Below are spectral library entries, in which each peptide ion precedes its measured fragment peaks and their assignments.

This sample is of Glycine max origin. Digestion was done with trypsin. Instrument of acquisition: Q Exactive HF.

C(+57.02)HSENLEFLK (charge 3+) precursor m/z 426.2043
```text
102.0553  433 (immonium E)
104.0533  170
110.0716  297 (immonium H)
120.0809  999 (immonium F)
129.1022  696 (y1-H2O)
130.0862  517 (y1-NH3)
136.0756  565
143.1180  136
147.1127  928 (y1)
157.1334  109
171.1125  144
175.1191  199
183.1130  95
185.0558  260
185.1642  114
187.1442  151
189.1348  65
199.1805  90
201.0982  208
201.1230  73
203.0659  115
215.1390  111 (internal LE-CO)
231.0614  75
233.1642  204
235.1436  266
242.1862  65 (y2-H2O)
243.1346  99 (internal LE)
249.1234  145 (internal EF-CO)
253.0751  83
260.1964  490 (y2)
270.1023  66 (a2)
276.1664  112
277.1180  139 (internal EF)
281.0698  150
288.6536  183
298.0964  555 (b2)
312.1798  170
326.1578  66
330.1661  83
339.6366  158
345.1950  124
348.6417  235
367.1164  64 (b3-H2O)
371.2372  76
385.1281  177 (b3)
404.2239  215
407.2651  335 (y3)
476.2682  65
486.7888  87
496.1628  80 (b4-H2O)
514.1693  154 (b4)
517.3092  66
518.2987  261 (y4-H2O)
536.3064  257 (y4)
576.2988  134
589.3570  148
611.1861  64 (b5-NH3)
613.3027  78
628.2157  255 (b5)
629.2101  94
633.3347  151
689.3783  85
762.3781  170
783.4051  96
```
Assignment confidence: 99%

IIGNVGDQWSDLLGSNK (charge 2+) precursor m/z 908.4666
```text
127.0498  55
129.1024  180 (y1-H2O)
147.1122  74 (y1)
155.0449  51
157.0970  113 (internal VG)
171.1122  59 (internal IG)
172.0714  298 (internal GN)
175.1187  59
186.1239  90 (internal NV-CO)
199.1804  999 (a2)
205.1003  224
214.1185  59 (internal NV)
215.1391  60
226.1185  132
227.1754  447 (b2)
233.0953  254
243.1443  82 (y2-H2O)
244.1295  72 (y2-NH3)
261.1560  170 (y2)
271.1399  270 (internal GNV)
284.1963  161 (b3)
285.1559  270 (internal IGN)
288.2043  59
301.1143  54 (internal GDQ)
311.1357  75
339.2035  76
348.1873  150 (y3)
353.2175  203
356.2283  162
362.1381  314
367.1988  58
370.2453  54 (a4)
381.2144  64 (b4-NH3)
384.2238  231 (internal IGNV)
387.2009  94 (y4-H2O)
398.2403  236 (b4)
405.2093  717 (y4)
426.1628  54
452.2852  113
469.3139  124 (a5)
480.2827  65 (b5-NH3)
497.3072  124 (b5)
518.2927  430 (y5)
554.2216  52
631.3765  281 (y6)
677.3347  62
746.4059  175 (y7)
802.3397  81
833.4355  445 (y8)
887.4641  198
1001.5065  118 (y9-H2O)
1019.5154  390 (y9)
1130.5532  202 (y10-NH3)
1147.5664  174 (y10)
1215.6565  73
1227.6033  534
1262.5968  122 (y11)
1301.6276  67
1302.6066  77
1319.6211  761 (y12)
1341.6492  178
1418.6786  171 (y13)
1454.7303  74
1589.7533  279 (y15)
```
Assignment confidence: 99%

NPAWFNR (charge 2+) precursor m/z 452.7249
```text
70.0659  999 (immonium P)
72.0815  83
84.0451  19
84.0815  51
86.0969  465
87.0558  110 (a1)
102.0553  17
110.0718  17
112.0872  41 (immonium R-NH3)
120.0809  355 (immonium F)
125.0712  40
129.1025  70
130.0652  42
130.0861  18
136.0755  74
141.1024  175 (internal PA-CO)
144.0809  39
147.1131  37
157.1341  19
158.0924  45 (y1-NH3)
159.0917  135 (immonium W)
169.0972  143 (internal PA)
170.0599  92
175.1189  290 (y1)
178.0975  20
184.1079  119 (a2)
187.0865  31
195.0762  186 (b2-NH3)
201.1228  60
212.1028  298 (b2)
224.1031  94
230.1282  35 (internal AW-CO)
249.0869  420
255.1084  47
258.1241  34 (internal AW)
265.1292  52 (b3-H2O)
266.1135  180 (b3-NH3)
272.1033  48
272.1350  162 (y2-NH3)
283.1399  97 (b3)
289.1616  300 (y2)
303.1447  53 (y4-NH3++)
316.6508  32
338.1495  17
359.2029  16
359.6512  49
365.1617  90
368.1615  19
393.1537  56
395.7032  70 (y6++)
400.6938  44
402.1767  19
405.6878  37
419.1622  27
419.2050  45 (y3-NH3)
435.6991  192
436.2337  470 (y3)
437.2318  81
491.2378  70
512.2278  32
605.2811  61 (y4-NH3)
622.3090  645 (y4)
693.3462  349 (y5)
790.3975  17 (y6)
```
Assignment confidence: 99%

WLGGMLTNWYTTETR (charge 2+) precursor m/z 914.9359
```text
129.1019  83
130.0652  779
132.0797  71
136.0749  127 (immonium Y)
138.5002  51
144.0797  83
147.1128  82
159.0920  682 (immonium W)
170.0596  89
171.1126  59 (internal LG)
175.1183  368 (y1)
183.1486  110
187.0862  84
187.1446  65 (internal LT-CO)
200.1423  146
201.1224  67
215.1384  112 (internal LT)
225.1225  73
227.1539  103
228.1346  122 (internal LGG)
255.1482  475
272.1759  999 (a2)
276.1660  174 (y2)
300.1695  104 (b2)
607.3094  322 (y5)
619.0638  97
770.3706  158 (y6)
956.4675  161
1070.4940  290 (y8)
1071.4783  116
1171.5391  431 (y9)
1284.6290  278 (y10)
1529.7015  723 (y13)
```
Assignment confidence: 99%